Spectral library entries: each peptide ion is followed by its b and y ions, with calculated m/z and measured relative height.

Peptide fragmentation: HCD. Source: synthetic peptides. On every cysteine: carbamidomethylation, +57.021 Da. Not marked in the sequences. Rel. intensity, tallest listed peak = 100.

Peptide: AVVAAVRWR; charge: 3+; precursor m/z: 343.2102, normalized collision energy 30
	(171.1128;18) "b2"
	(175.1190;12) "y1"
	(308.6875;1) "y4^2"
	(344.2061;6) "y5^2"
	(361.1983;4) "y2"
	(379.7246;31) "y6^2"
	(429.2589;100) "y7^2"
	(478.7931;11) "y8^2"
	(616.3678;1) "y4"
	(687.4049;3) "y5"
	(758.4420;4) "y6"

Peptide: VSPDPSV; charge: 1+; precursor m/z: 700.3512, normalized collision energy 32
	(187.1077;5) "b2"
	(205.1183;6) "y2"
	(284.1605;5) "b3"
	(302.1711;100) "y3"
	(399.1874;3) "b4"
	(417.1980;9) "y4"
	(496.2402;4) "b5"
	(514.2507;36) "y5"
	(583.2722;1) "b6"
	(601.2828;7) "y6"

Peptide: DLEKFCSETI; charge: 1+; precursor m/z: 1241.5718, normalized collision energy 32
	(229.1183;49) "b2"
	(233.1496;3) "y2"
	(358.1609;42) "b3"
	(449.2242;2) "y4"
	(486.2558;27) "b4"
	(609.2549;5) "y5"
	(633.3243;100) "b5"
	(756.3232;7) "y6"
	(793.3549;33) "b6"
	(880.3869;12) "b7"
	(884.4182;30) "y7"
	(1009.4295;15) "b8"
	(1013.4608;9) "y8"
	(1110.4772;7) "b9"
	(1126.5449;4) "y9"